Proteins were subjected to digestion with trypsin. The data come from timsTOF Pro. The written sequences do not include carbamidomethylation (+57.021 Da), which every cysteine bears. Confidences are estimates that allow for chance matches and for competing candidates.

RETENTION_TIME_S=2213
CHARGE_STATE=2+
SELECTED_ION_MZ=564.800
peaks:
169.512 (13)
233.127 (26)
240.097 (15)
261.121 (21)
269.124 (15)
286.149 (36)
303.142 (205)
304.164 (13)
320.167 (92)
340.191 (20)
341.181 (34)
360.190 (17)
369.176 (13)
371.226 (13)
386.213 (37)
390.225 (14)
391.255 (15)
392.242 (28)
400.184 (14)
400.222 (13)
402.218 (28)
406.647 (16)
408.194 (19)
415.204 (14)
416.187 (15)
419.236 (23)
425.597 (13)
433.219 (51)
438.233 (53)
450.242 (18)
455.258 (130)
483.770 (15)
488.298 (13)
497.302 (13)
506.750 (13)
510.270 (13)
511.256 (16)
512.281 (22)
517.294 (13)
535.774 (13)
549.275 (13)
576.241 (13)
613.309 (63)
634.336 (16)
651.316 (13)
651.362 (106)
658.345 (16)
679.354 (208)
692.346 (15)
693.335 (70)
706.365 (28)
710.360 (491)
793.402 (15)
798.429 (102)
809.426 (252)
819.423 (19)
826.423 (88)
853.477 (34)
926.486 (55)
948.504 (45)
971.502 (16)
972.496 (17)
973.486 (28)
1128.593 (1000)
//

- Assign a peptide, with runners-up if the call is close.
  YRVPYFQR (almost certain, 99%)

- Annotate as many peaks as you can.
  233.127 internal PY-CO, 261.121 internal PY, 286.149 y2-NH3, 303.142 b2-NH3, 320.167 b2, 360.190 internal VPY, 402.218 b3-NH3, 419.236 b3, 433.219 y3-NH3, 450.242 y3, 613.309 y4, 651.362 a5, 679.354 b5, 693.335 y5-NH3, 710.360 y5, 798.429 a6, 809.426 y6, 826.423 b6, 948.504 y7-NH3, 1128.593 prec

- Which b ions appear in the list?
  b2, b3, b5 and b6.